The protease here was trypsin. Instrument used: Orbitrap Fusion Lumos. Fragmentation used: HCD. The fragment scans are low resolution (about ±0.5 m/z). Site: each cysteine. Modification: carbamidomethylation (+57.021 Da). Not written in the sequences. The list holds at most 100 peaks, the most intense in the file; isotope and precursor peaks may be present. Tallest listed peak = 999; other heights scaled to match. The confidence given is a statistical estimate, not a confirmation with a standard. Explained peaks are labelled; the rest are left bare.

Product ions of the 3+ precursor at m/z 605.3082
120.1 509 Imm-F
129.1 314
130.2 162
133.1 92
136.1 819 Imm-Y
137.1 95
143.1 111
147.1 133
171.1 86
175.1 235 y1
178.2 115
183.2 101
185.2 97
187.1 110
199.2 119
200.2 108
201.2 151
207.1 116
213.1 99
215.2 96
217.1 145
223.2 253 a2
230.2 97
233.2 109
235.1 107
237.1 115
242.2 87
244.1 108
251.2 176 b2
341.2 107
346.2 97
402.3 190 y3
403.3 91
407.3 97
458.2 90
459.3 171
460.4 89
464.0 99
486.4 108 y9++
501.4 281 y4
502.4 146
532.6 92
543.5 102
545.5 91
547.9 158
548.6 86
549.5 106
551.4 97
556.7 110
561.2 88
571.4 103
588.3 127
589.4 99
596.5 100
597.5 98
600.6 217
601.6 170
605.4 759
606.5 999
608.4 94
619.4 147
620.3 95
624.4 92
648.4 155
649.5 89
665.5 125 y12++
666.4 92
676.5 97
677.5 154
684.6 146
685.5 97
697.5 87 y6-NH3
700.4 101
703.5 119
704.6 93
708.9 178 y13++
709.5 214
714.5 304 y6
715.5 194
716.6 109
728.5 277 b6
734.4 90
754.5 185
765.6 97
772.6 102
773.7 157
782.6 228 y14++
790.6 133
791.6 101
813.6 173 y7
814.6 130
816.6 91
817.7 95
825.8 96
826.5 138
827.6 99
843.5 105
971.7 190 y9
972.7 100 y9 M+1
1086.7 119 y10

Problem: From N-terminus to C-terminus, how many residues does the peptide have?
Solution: Number of residues: 16.

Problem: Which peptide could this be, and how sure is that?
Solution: YSFSENDGTVNVVVKR [almost certain]

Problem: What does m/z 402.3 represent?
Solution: m/z 402.3 corresponds to y3, i.e. the last 3 residues (VKR), charge 1+.

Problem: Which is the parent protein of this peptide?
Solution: Calx-beta domain-containing protein (A0A913X3T9), residues 203 to 218.

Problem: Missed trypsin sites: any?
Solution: The peptide has 1, after K15.

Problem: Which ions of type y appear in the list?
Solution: y1, y3, y4, y6, y7, y9, y10, y12, y13 and y14.